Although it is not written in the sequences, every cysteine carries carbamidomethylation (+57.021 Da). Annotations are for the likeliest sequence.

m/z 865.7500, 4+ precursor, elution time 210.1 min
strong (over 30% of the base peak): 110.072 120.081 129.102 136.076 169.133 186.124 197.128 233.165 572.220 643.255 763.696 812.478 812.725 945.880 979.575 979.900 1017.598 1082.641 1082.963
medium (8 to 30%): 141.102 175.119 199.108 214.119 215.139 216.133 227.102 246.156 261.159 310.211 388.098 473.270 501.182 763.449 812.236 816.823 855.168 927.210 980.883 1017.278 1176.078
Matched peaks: 186.12 = a2; 979.90 = y26^3+; 1082.96 = y29^3+; 120.08 = F immonium; 812.73 = y29^4+ M+1; 1017.60 = y27^3+; 812.48 = y29^4+; 214.12 = b2; 175.12 = y1; 310.21 = int(PVI); 927.21 = y24^3+
Shortlist:
1. NVPVITGSKDLQN[Deamidated]VNITLRILFRPVASQLPR - speculative
2. NVPVITGSKDLQNVN[Deamidated]ITLRILFRPVASQLPR - speculative
3. NVPVITGSKDLQ[Deamidated]NVNITLRILFRPVASQLPR - speculative
4. NVPVITGSKDLQNVNITLRILFRPVASQ[Deamidated]LPR - speculative

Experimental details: The sample analysed here came from Homo sapiens. Conditions of this sample: material: peripheral blood mononuclear cells; treatment: inflammatory stimulation; extract: nuclear proteins; method: Q Exactive LC-MS/MS. The sample was digested using trypsin. Which fragmentation method? HCD.